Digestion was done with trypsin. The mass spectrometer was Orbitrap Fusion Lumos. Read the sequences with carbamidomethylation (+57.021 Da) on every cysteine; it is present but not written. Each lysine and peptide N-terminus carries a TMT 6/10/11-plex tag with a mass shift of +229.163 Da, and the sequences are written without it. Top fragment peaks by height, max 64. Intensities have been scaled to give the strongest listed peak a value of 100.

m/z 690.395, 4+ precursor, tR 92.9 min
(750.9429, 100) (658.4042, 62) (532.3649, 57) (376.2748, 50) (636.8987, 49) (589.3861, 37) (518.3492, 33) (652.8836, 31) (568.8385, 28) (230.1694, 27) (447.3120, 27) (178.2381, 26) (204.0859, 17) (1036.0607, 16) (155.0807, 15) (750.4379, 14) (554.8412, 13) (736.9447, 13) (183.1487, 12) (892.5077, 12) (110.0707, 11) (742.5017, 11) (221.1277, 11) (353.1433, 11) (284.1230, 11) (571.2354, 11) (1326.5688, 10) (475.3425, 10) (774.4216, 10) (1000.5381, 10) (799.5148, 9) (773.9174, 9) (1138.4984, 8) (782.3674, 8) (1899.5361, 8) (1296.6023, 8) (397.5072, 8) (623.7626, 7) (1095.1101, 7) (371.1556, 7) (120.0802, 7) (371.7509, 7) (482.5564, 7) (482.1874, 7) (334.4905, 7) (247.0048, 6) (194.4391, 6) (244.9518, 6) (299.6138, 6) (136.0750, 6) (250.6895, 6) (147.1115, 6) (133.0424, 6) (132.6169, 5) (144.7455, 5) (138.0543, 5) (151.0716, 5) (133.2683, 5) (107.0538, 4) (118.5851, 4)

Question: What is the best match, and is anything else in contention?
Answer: TETFAKPAPVPGESEAVAAAK
P(correct): 0.99

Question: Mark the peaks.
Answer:
- 120.0802: F immonium
- 230.1694: whole tag
- 284.1230: internal PGE
- 371.1556: internal PGES
- 376.2748: y1+
- 447.3120: y2+
- 518.3492: y3+
- 568.8385: b6++
- 571.2354: internal PGESEA
- 589.3861: y4+
- 652.8836: b8++
- 750.9429: b10++
- 892.5077: b13++
- 1000.5381: b15++
- 1036.0607: b16++

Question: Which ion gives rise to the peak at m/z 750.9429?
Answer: The peak at m/z 750.9429 comes from b10++, that is, the first 10 residues (TETFAKPAPV), charge 2+.